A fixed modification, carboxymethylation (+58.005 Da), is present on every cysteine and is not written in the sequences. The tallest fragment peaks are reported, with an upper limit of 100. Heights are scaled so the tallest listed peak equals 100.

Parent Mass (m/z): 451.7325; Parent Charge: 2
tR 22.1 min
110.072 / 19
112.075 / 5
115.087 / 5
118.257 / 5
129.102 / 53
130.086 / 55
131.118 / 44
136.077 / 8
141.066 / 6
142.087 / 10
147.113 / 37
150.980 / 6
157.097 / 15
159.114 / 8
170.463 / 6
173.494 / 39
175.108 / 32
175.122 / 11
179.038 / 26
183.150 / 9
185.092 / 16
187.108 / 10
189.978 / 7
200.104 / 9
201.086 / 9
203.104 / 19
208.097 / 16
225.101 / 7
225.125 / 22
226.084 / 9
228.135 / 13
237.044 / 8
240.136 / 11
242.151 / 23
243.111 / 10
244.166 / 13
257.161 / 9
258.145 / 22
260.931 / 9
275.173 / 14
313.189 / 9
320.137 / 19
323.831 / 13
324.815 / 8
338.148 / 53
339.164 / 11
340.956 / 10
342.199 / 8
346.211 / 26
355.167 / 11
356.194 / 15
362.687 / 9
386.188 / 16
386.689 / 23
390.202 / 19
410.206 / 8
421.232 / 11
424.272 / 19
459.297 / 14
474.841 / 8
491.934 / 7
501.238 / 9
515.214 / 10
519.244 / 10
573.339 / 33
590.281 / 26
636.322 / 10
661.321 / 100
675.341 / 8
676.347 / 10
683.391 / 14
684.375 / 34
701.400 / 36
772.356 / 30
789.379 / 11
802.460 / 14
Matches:
1. LQAAENEK	99%
Modifications: none; Theoretical neutral mass: 901.4505 Da; Precursor error: -0.1 ppm; Intensity explained: 33%; Cleavages seen: 6 of 7; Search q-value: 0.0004; Protein match: Neurabin-1 (PPP1R9A, Q9ULJ8); Residues the ladder does not order: N6-E7
Fragment ions:
m/z 129.102: y1-H2O
m/z 130.086: y1-NH3
m/z 147.113: y1
m/z 225.125: b2-NH3
m/z 242.151: b2
m/z 258.145: y2-H2O
m/z 313.189: b3
m/z 386.188: y7-H2O 2+
m/z 390.202: y3
m/z 501.238: y4-H2O
m/z 519.244: y4
m/z 590.281: y5
m/z 661.321: y6
m/z 772.356: y7-NH3
m/z 789.379: y7
Probable co-eluting peptide: TTQNLAQK/2 at m/z 452.25, with b2 203.104, y2 275.173, y3 346.211, y4 459.297, y5 573.339, y6 701.400

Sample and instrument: The biological source of the sample is Homo sapiens. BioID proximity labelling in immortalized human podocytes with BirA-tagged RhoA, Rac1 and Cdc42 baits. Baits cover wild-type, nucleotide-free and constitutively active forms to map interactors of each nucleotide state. Recorded for this sample: material: immortalized podocytes, streptavidin pulldown; treatment: BioID bait Rac1; genotype: wild type. Enzyme: trypsin. The instrument used was Orbitrap Fusion.